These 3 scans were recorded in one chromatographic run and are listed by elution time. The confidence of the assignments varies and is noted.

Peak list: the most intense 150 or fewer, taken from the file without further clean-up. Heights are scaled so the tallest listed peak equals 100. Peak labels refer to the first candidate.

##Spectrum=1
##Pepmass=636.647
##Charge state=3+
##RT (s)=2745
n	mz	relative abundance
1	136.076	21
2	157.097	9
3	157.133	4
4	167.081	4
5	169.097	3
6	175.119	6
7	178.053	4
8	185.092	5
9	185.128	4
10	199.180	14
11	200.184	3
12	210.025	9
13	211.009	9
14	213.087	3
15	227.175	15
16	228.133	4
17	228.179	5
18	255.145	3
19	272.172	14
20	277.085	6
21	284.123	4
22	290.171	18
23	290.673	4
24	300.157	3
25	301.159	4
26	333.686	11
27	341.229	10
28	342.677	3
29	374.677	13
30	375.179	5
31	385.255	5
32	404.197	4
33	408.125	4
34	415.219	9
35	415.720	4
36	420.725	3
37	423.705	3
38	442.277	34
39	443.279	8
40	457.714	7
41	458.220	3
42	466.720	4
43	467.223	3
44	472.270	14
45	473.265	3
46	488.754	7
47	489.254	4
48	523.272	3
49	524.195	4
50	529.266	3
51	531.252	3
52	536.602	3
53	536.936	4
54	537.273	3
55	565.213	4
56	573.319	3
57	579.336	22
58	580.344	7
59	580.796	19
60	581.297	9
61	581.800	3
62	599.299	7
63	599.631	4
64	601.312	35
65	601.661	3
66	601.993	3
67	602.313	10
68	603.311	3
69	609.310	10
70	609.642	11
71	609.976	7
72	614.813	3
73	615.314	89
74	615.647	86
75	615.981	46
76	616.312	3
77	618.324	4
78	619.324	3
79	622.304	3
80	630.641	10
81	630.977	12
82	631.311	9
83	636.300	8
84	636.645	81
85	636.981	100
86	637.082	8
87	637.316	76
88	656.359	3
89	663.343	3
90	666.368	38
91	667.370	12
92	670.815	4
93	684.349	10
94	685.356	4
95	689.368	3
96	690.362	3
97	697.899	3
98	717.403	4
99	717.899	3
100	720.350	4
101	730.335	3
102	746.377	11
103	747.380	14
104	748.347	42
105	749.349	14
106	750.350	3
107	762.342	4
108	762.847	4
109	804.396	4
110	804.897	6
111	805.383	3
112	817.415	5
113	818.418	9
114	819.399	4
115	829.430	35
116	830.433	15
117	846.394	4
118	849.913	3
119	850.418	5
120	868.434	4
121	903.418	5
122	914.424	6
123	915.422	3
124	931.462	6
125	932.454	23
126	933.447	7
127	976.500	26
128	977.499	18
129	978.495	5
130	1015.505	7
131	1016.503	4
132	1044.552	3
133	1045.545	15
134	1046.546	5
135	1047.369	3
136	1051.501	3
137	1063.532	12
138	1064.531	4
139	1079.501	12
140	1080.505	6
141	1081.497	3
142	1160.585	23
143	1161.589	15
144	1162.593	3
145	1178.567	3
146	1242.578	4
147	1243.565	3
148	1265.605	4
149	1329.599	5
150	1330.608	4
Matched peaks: 636.981 (precursor(3+) 13C) | 615.314 (precursor-64(3+)) | 615.647 (precursor-64(3+) 13C) | 636.645 (precursor(3+)) | 637.316 (precursor(3+) 13C2) | 615.981 (precursor-64(3+) 13C2) | 748.347 (b6) | 666.368 (y6) | 829.430 (y7) | 601.312 (b5) | 442.277 (y4) | 976.500 (y8) | 1160.585 (y10) | 579.336 (y5) | 136.076 (Y immonium) | 580.796 (y10(2+)) | 977.499 (y8 13C) | 290.171 (y5(2+)) | 830.433 (y7 13C) | 1161.589 (y10 13C) | 472.270 (b4) | 749.349 (b6 13C) | 272.172 (y2) | 374.677 (b6(2+)) | 630.977 (precursor-18(3+) 13C) | 1079.501 (b9) | 667.370 (y6 13C) | 1063.532 (y9) | 333.686 (y6(2+)) | 684.349 (b6-64) | 630.641 (precursor-18(3+)) | 602.313 (b5 13C) | 341.229 (b3) | 631.311 (precursor-18(3+) 13C2) | 415.219 (y7(2+)) | 581.297 (y10(2+) 13C) | 157.097 (internal-PS-28) | 443.279 (y4 13C) | 1015.505 (b9-64) | 457.714 (b8-18(2+)) | 488.754 (y8(2+)) | 580.344 (y5 13C) | 1080.505 (b9 13C) | 175.119 (y1) | 914.424 (b8-18) | 277.085 (internal-EM[+15.9949]) | 385.255 (y3) | 375.179 (b6(2+) 13C) | 185.092 (internal-PS) | 978.495 (y8 13C2) | 1329.599 (b11) | 301.159 (b5(2+)) | 868.434 (b8-64) | 720.350 (a6) | 466.720 (b8(2+)) | 762.847 (b13(2+) 13C) | 1064.531 (y9 13C) | 157.133 (internal-AI-28) | 167.081 (internal-PS-18) | 408.125 (internal-MEM[+15.9949]) | 1265.605 (b11-64) | 185.128 (internal-AI) | 290.673 (y5(2+) 13C) | 762.342 (b13(2+)) | 489.254 (y8(2+) 13C) | 1016.503 (b9-64 13C) | 1330.608 (b11 13C) | 415.720 (y7(2+) 13C) | 685.356 (b6-64 13C) | 730.335 (b6-18) | 750.350 (b6 13C2) | 255.145 (y2-17) | 603.311 (b5 13C2) | 573.319 (a5) | 915.422 (b8-18 13C) | 467.223 (b8(2+) 13C) | 1162.593 (y10 13C2) | 1051.501 (a9) | 581.800 (y10(2+) 13C2) | 531.252 (b9-18(2+)) | 458.220 (b8-18(2+) 13C) | 616.312 (precursor-64(3+) 13C3) | 1178.567 (b10-64)
Possible sequences:
- RAIMEM[+15.9949]PSFYSHGLPR	0.99

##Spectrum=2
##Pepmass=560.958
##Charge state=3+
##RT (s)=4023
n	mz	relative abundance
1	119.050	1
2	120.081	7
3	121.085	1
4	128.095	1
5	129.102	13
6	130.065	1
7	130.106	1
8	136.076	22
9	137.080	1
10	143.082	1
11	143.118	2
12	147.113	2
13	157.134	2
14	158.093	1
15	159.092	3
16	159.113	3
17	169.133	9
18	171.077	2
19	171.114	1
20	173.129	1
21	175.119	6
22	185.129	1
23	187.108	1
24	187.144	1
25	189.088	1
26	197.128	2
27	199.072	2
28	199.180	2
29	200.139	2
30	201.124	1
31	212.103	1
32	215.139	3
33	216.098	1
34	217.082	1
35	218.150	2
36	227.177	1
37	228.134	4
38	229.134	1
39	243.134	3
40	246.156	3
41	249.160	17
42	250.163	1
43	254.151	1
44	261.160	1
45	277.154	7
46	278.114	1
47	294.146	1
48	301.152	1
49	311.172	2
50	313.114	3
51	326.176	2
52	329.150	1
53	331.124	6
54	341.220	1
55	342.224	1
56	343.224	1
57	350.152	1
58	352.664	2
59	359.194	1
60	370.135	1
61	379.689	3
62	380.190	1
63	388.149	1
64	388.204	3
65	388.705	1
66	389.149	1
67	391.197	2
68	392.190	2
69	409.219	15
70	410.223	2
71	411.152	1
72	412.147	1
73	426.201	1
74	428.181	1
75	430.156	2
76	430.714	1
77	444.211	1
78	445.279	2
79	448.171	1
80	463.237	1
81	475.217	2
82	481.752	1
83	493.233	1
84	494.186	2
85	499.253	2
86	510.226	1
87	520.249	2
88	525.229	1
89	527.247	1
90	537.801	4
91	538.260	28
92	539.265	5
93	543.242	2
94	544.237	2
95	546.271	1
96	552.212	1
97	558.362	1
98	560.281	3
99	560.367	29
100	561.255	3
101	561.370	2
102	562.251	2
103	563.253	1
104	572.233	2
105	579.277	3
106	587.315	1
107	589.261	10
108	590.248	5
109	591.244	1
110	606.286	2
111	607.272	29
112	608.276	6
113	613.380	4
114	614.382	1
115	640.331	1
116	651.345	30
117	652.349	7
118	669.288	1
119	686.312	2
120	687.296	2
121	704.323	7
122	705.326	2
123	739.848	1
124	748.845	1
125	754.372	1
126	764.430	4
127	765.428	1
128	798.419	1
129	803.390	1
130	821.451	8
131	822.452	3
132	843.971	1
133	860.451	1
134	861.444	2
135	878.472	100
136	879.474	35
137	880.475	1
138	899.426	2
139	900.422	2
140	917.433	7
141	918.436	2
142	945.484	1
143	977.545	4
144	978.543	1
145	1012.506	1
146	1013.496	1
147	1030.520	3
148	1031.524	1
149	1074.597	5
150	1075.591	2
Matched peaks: 878.472 (y8) | 879.474 (y8 13C) | 651.345 (y5) | 607.272 (b5) | 538.260 (y4) | 136.076 (Y immonium) | 249.160 (a2) | 409.219 (y3) | 589.261 (b5-18) | 169.133 (internal-PV-28) | 821.451 (y7) | 704.323 (b6) | 917.433 (b9) | 277.154 (b2) | 652.349 (y5 13C) | 175.119 (y1) | 608.276 (b5 13C) | 331.124 (internal-N[+0.9840]TN) | 590.248 (b5-17) | 1074.597 (y10) | 539.265 (y4 13C) | 228.134 (internal-GGL) | 537.801 (y10(2+)) | 977.545 (y9) | 764.430 (y6) | 1030.520 (b10) | 313.114 (internal-N[+0.9840]TN-18) | 822.452 (y7 13C) | 579.277 (a5) | 246.156 (y2) | 243.134 (internal-LE) | 215.139 (internal-LE-28) | 918.436 (b9 13C) | 687.296 (b6-17) | 326.176 (y5(2+)) | 199.180 (internal-LL-28) | 392.190 (y3-17) | 1075.591 (y10 13C) | 686.312 (b6-18) | 311.172 (internal-NPV) | 705.326 (b6 13C) | 520.249 (y4-18) | 410.223 (y3 13C) | 899.426 (b9-18) | 199.072 (internal-N[+0.9840]T-18) | 143.118 (internal-GL-28) | 197.128 (internal-PV) | 900.422 (b9-18 13C) | 475.217 (b4-18) | 861.444 (y8-17) | 250.163 (a2 13C) | 803.390 (b7) | 1031.524 (b10 13C) | 341.220 (internal-GGLL) | 428.181 (internal-N[+0.9840]TNP) | 217.082 (internal-N[+0.9840]T) | 978.543 (y9 13C) | 493.233 (b4) | 1013.496 (b10-17) | 444.211 (internal-LN[+0.9840]TN) | 227.177 (internal-LL) | 189.088 (internal-N[+0.9840]T-28) | 158.093 (y1-17) | 765.428 (y6 13C) | 216.098 (internal-TN) | 1012.506 (b10-18) | 137.080 (Y immonium 13C) | 880.475 (y8 13C2) | 254.151 (internal-PVG) | 171.114 (internal-GL) | 212.103 (internal-NP)
Possible sequences:
- YLN[+0.9840]TNPVGGLLEYAR	0.60
- YLNTN[+0.9840]PVGGLLEYAR	0.25
The peaks do not settle the modification site.

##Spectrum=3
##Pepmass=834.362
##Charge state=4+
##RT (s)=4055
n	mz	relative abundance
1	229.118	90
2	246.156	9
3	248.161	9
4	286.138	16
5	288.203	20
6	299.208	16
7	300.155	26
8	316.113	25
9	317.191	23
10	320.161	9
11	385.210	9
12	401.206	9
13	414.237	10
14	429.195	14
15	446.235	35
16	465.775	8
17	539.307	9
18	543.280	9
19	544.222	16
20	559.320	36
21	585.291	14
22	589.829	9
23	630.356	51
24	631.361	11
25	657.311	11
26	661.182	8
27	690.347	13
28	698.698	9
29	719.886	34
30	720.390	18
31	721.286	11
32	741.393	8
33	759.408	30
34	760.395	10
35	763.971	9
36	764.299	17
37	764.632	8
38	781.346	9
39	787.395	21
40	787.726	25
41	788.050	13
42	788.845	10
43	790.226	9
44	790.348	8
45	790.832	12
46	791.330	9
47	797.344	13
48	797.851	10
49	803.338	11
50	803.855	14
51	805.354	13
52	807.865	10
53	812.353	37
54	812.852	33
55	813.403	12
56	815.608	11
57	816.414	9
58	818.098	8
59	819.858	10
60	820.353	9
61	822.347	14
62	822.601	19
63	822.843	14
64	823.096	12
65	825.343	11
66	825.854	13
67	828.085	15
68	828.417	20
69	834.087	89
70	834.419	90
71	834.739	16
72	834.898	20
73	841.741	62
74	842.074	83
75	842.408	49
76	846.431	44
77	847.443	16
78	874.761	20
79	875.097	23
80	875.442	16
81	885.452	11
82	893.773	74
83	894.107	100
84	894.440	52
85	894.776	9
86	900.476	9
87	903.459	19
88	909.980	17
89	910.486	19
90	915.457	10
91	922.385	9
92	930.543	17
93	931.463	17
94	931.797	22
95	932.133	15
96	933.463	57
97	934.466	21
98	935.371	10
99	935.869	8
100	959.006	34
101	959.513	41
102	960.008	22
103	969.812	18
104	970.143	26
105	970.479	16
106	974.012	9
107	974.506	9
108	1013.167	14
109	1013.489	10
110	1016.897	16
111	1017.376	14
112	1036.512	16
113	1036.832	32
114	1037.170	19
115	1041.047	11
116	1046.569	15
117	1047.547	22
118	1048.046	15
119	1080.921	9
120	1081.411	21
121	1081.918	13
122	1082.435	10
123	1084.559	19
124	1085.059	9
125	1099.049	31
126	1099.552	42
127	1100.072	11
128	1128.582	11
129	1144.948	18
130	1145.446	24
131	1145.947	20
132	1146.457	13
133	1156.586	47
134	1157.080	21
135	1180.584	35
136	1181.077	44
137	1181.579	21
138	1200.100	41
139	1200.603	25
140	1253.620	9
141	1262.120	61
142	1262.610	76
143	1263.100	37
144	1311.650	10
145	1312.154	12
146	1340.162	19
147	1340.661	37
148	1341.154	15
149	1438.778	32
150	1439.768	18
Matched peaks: 933.463 (y9) | 630.356 (y6) | 1156.586 (y11-18) | 846.431 (y8) | 559.320 (y5) | 446.235 (y4) | 759.408 (y7) | 1145.446 (b19(2+) 13C) | 317.191 (y3) | 787.395 (b7) | 934.466 (y9 13C) | 1145.947 (b19(2+) 13C2) | 1144.948 (b19(2+)) | 299.208 (b3) | 690.347 (b6) | 1146.457 (b19(2+) 13C3) | 631.361 (y6 13C) | 414.237 (b4) | 915.457 (y9-18) | 401.206 (internal-SEAL) | 543.280 (b5) | 1080.921 (b18(2+)) | 246.156 (y2) | 900.476 (b8) | 385.210 (internal-ALEA) | 741.393 (y7-18)
Possible sequences:
- AKVDEFPLC[+57.0215]GHMVSDEYEQLSSEALEAAR with an iron(III) ion in place of three protons (+52.911 Da) (unlocalised)	0.90

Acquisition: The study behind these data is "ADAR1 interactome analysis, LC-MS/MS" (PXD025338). The biological material was derived from Homo sapiens. Transduced HEK-293T cells lysed in 1% NP-40; anti-FLAG or anti-MYC immunoprecipitation, urea wash and 8 M urea elution; LC-MS/MS on Q Exactive, searched as human isoforms database. Sample details: strain: HEK-293T; material: cells. Digest: trypsin. Acquisition details: instrument Q Exactive, fragmentation HCD.